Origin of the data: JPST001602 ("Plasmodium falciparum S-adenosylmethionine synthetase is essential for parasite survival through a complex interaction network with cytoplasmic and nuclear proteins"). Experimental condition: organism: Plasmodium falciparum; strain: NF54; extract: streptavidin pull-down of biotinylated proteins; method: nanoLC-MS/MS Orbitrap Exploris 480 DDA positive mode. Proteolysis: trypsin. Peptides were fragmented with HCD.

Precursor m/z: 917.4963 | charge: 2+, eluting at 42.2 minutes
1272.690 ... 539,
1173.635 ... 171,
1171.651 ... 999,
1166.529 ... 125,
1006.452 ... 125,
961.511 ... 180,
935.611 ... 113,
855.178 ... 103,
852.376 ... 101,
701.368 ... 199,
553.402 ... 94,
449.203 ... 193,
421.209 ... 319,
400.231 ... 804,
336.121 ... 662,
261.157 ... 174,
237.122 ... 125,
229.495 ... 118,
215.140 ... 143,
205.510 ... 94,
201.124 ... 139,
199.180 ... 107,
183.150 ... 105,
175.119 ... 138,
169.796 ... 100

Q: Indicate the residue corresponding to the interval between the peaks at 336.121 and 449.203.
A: Difference 113.082, in line with leucine or isoleucine (L/I) (residue mass 113.084).

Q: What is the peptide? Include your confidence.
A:
- YGDIITPIFISVDPQR, probability 0.99

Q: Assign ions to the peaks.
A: 175.119 [y1], 201.124 [internal IS], 215.140 [internal IT], 336.121 [b3], 400.231 [y3], 421.209 [a4], 449.203 [b4], 701.368 [y6], 961.511 [y8], 1171.651 [y10], 1272.690 [y11]